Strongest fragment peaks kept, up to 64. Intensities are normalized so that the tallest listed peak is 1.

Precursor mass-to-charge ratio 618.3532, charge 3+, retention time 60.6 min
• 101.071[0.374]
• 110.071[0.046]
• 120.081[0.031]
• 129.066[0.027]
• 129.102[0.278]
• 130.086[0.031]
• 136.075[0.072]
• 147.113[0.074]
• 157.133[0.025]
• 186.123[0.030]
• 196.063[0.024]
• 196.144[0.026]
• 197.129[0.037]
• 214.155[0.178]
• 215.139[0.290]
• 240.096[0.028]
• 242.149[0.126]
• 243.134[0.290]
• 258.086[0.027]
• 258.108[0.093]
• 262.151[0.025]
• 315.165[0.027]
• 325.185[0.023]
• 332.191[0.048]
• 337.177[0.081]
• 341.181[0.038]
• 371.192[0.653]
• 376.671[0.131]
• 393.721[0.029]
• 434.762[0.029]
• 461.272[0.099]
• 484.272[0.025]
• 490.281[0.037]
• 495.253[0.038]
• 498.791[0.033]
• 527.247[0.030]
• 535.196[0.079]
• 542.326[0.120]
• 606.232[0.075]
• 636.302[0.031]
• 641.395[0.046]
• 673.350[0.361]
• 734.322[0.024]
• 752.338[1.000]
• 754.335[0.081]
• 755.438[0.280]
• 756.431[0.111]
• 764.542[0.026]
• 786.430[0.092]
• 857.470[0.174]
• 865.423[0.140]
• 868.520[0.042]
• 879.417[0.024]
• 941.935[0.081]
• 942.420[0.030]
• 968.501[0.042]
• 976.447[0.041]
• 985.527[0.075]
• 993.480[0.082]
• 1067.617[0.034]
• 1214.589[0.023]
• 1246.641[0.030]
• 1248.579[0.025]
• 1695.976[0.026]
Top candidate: KGTLAAVNIQALPDKGEK (0.99)
PTMs: none; Monoisotopic mass: 1852.0418 Da; Mass error: -2.2 ppm; Matched intensity: 39%; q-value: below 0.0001; From protein: Transcription termination factor 2 (Ttf2, Q5NC05); Protein positions: 401-418; Precursor neutral mass: 1852.038 Da
Annotated peaks:
101.071  imm(Q)
129.102  y1-H2O
130.086  y1-NH3
147.113  y1
186.123  b2
242.149  int. AAV
315.165  y3-H2O
337.177  y6++
341.181  int. PDK
393.721  y7++
434.762  b9++
461.272  y4
490.281  b10-NH3++
498.791  b10++
527.247  int. PDKGE
542.326  b6
641.395  b7
673.350  y6
755.438  b8
786.430  y7
857.470  y8
868.520  b9
968.501  y9-NH3
985.527  y9
1067.617  b11
Probably mixed in: IEQIPC[Carbamidomethyl]YNAK, charge 2, m/z 618.31; its peaks: b2 243.134, y3 332.191, b3 371.192, b4 484.272, y4 495.253, y6 752.338, y7 865.423, y8 993.480

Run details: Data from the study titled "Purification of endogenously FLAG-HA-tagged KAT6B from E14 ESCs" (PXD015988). The sample comes from Mus musculus. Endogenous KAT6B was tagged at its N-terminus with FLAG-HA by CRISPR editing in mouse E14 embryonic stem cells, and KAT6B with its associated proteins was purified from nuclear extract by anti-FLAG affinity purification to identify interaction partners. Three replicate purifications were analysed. Nuclear extract, anti-FLAG bead pull-down, 3xFLAG peptide elution, SDS-PAGE, in-gel trypsin digestion, StageTip cleanup; nanoLC on 50 cm EASY-Spray column, Orbitrap Fusion Lumos DDA with HCD and ion trap MS2. Enzymatic digestion was performed using trypsin. Spectra from Orbitrap Fusion Lumos, fragmentation method HCD.